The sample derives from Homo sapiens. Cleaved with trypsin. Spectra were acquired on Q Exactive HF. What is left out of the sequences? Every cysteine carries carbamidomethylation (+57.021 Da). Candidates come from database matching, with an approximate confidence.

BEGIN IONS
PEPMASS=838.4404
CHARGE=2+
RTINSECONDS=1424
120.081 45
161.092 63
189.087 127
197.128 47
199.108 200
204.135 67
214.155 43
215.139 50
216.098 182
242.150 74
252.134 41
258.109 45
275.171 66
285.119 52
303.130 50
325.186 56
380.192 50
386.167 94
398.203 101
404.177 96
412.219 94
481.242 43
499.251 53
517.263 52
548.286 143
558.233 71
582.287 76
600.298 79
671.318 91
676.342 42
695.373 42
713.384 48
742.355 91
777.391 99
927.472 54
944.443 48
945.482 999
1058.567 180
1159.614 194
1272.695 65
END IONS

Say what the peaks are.
204.135 is y2 +GK, 275.171 is y3 +A, 548.286 is y5 +CL, 676.342 is y6 +Q, 777.391 is y7 +T, 945.482 is y9 +PA, 1058.567 is y10 +L, 1159.614 is y11 +T, 1272.695 is y12 +L, 189.087 is b2 +TS, 404.177 is b4 +SQ, 517.263 is b5 +L, 927.472 is y9-H2O, 258.109 is b3-H2O, 386.167 is b4-H2O, 499.251 is b5-H2O, 600.298 is b6-H2O, 713.384 is b7-H2O, 161.092 is a2, 197.128 is LT-H2O internal, 214.155 is QL-CO internal, 215.139 is LT internal, 216.098 is SQ internal, 242.150 is QL internal, 285.119 is SSQ-H2O internal, 303.130 is SSQ internal, 398.203 is PATQ internal, 558.233 is PATQC internal, 671.318 is PATQCL internal

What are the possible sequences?
TSSQLTLPATQCLAGK
Confidence in the match: 99%
Next best: -

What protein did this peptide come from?
Immunoglobulin heavy constant alpha 1 (IGHA1, P01876), residues 66 to 81.

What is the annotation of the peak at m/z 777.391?
Peak m/z 777.391 -> y7: the last 7 residues (TQCLAGK), charge 1+.

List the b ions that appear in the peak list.
b2, b4 and b5.

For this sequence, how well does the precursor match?
Referenced to the computed m/z of 838.4378, the error is +3.1 ppm.